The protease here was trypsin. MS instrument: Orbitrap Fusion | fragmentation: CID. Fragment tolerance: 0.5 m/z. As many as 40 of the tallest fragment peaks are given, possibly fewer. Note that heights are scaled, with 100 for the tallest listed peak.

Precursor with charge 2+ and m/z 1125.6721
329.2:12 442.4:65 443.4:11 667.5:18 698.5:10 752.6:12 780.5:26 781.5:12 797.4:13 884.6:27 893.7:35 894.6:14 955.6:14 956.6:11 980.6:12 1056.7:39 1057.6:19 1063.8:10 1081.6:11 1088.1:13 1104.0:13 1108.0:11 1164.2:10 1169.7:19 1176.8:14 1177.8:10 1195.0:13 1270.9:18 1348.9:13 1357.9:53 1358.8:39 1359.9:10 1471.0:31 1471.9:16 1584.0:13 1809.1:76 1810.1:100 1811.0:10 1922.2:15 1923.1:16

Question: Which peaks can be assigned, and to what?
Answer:
ion	m/z
y6	698.5
y8	884.6
y9	955.6
y10	1056.7
y11	1169.7
y12	1270.9
y13	1357.9
y14	1471.0
y15	1584.0
y17	1809.1
y18	1922.2
b1	329.2
b2	442.4
b4	667.5
b6	893.7
b7	980.6
b8	1081.6
b9	1195.0
b8-H2O	1063.8
b9-H2O	1176.8
b11-H2O	1348.9
a5	752.6
b5 or y7-NH3	780.5
b2 M+1	443.4
b6 M+1	894.6
y10 M+1	1057.6
y13 M+1	1358.8
y14 M+1	1471.9
y17 M+1	1810.1
y18 M+1	1923.1

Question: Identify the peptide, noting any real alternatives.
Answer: [TMT6plex]-VLPQLISTITASVQNPALR
Assignment confidence: high, 99%
Other candidates: -

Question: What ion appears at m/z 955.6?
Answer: Ion y9 is the peak at m/z 955.6: the last 9 residues (ASVQNPALR), charge 1+.

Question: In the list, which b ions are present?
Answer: b1, b2, b4, b6, b7, b8 and b9.